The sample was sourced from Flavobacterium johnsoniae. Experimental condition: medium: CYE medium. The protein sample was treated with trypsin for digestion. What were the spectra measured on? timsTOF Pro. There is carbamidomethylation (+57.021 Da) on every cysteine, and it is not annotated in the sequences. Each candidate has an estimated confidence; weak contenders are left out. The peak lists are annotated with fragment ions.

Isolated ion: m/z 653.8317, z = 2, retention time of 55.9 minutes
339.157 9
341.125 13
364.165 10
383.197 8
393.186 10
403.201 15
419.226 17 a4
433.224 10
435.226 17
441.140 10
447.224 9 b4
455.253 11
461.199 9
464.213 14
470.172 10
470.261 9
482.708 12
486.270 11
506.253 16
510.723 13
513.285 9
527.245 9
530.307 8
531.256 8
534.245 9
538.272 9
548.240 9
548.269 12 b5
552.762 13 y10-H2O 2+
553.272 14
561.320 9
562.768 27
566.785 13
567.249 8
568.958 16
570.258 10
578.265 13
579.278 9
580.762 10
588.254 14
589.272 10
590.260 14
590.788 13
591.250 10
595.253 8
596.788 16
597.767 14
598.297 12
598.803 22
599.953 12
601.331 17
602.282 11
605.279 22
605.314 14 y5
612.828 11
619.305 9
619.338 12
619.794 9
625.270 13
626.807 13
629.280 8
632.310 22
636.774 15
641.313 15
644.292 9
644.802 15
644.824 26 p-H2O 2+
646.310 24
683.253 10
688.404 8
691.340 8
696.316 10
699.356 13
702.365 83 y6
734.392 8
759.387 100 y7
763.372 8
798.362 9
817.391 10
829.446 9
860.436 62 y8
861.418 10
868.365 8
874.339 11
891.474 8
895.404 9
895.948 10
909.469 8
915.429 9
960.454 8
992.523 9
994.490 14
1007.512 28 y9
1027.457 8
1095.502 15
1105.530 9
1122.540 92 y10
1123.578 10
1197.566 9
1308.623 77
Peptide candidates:
1. LADFTGPLTEDK (confidence 99%)
Chemical formula: C58H91N13O21; Mass error: +2.8 ppm; Explained intensity: 29%; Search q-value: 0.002; Precursor neutral mass: 1305.649 Da; Cleavage: one end was not made by the enzyme